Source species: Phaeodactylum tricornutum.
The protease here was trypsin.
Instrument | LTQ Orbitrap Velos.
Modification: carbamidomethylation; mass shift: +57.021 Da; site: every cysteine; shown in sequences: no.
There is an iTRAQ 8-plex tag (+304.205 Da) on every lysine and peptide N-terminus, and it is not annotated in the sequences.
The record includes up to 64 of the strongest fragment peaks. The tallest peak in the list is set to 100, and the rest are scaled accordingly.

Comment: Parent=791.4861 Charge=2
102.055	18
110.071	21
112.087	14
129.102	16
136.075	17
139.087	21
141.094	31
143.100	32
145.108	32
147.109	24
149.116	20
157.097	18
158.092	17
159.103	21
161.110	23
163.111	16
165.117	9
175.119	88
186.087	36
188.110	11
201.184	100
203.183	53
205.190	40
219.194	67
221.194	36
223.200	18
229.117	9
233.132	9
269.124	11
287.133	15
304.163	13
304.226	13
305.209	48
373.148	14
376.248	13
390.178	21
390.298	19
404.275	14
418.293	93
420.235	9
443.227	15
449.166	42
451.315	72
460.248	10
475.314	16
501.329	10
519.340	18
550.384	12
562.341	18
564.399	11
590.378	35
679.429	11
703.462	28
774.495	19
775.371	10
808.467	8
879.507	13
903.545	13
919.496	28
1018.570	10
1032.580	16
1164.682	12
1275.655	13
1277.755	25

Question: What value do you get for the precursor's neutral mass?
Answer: 1580.958 Da. Working: subtract the proton mass 1.00728 from the m/z, then multiply by 2.

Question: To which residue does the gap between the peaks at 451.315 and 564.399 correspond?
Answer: Gap: 113.084 | Match: leucine or isoleucine (L/I) | Residue mass: 113.084

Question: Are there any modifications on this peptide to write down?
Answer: Nope.

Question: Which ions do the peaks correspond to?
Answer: 418.293 b1 | 451.315 y1 | 305.209 cleaved tag | 919.496 b6 | 390.298 a1 | 774.495 y4-18 | 562.341 b3 | 102.055 immonium E | 475.314 b2 | 903.545 y5-18 | 564.399 y2 | 1018.570 b7

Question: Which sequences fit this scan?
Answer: LGSVEEVLK
Chance of being right: 0.99
Next best: none found

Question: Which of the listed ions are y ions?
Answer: y1 and y2.

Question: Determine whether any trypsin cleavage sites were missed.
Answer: Count: 0.